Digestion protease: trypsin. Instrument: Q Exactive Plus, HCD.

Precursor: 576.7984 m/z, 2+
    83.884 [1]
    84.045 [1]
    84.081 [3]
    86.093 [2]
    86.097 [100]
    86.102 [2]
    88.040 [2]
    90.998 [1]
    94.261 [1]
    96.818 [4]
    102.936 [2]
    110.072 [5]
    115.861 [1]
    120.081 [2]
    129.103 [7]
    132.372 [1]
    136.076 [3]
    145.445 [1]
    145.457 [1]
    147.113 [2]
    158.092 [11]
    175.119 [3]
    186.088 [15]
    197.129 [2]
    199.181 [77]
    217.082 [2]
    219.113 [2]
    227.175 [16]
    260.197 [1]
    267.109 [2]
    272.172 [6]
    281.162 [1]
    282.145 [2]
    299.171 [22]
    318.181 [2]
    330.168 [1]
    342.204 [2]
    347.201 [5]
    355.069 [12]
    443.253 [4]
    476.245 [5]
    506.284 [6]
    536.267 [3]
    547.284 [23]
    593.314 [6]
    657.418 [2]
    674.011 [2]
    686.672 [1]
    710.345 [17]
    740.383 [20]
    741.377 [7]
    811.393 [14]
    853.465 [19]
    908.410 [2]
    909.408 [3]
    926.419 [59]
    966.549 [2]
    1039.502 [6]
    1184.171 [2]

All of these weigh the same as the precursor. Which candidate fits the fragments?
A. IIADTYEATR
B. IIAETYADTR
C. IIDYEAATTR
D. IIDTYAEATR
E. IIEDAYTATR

The answer is D, IIDTYAEATR.

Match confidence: 99%
Identified fragments: 84.045 [immonium E-H2O], 86.097 [immonium L/I], 88.040 [immonium D], 136.076 [immonium Y], 158.092 [y1-NH3], 175.119 [y1], 199.181 [a2], 217.082 [internal DT], 227.175 [b2], 330.168 [internal IDT], 342.204 [b3], 347.201 [y3], 443.253 [b4], 476.245 [y4], 547.284 [y5], 710.345 [y6], 811.393 [y7], 908.410 [y8-H2O], 926.419 [y8], 1039.502 [y9]